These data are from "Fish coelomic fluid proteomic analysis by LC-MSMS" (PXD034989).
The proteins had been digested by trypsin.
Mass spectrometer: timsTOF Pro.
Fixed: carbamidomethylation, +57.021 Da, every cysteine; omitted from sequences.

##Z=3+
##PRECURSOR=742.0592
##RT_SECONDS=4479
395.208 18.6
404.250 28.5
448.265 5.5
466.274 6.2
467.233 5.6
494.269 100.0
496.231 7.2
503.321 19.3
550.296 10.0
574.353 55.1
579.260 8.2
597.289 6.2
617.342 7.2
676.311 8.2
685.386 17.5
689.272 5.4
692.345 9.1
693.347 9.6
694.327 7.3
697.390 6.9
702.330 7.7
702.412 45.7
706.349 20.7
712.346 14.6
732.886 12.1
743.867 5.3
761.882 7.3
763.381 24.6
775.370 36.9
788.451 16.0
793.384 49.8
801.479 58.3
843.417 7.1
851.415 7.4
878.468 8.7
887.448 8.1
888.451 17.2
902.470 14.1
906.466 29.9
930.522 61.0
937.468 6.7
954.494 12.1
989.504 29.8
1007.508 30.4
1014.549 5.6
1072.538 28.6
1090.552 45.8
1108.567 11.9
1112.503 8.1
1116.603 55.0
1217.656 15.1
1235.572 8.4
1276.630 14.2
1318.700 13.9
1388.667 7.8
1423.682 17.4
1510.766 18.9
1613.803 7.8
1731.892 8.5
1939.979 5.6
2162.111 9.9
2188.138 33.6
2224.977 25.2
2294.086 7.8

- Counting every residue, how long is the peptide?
  Residue count: 21.

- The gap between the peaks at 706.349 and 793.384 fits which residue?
  The gap amounts to 87.035; the matching residue is serine (S) at residue mass 87.032.

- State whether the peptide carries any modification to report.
  No modification to report.

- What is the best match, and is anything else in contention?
  1) HSVAVPDSITTWEVQAVGISK (confidence 0.99)

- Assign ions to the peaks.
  {"b4": 395.208, "y4": 404.250, "a5": 466.274, "b5": 494.269, "y5": 503.321, "y10-NH3++": 550.296, "y6": 574.353, "y7-NH3": 685.386, "y7": 702.412, "b7": 706.349, "b13++": 712.346, "b14++": 761.882, "b8-H2O": 775.370, "b8": 793.384, "y8": 801.479, "a9": 878.468, "b9-H2O": 888.451, "b9": 906.466, "y9": 930.522, "b10-H2O": 989.504, "b10": 1007.508, "b11-H2O": 1090.552, "b11": 1108.567, "y10": 1116.603, "y11": 1217.656, "b12-H2O": 1276.630, "y12": 1318.700, "b13": 1423.682}
Another precursor seems to contribute: GM(ox)GVVSAFGDTADFSAISEDTK (3+), giving y5 579.260, y6 692.345, y7 763.381, y10 1112.503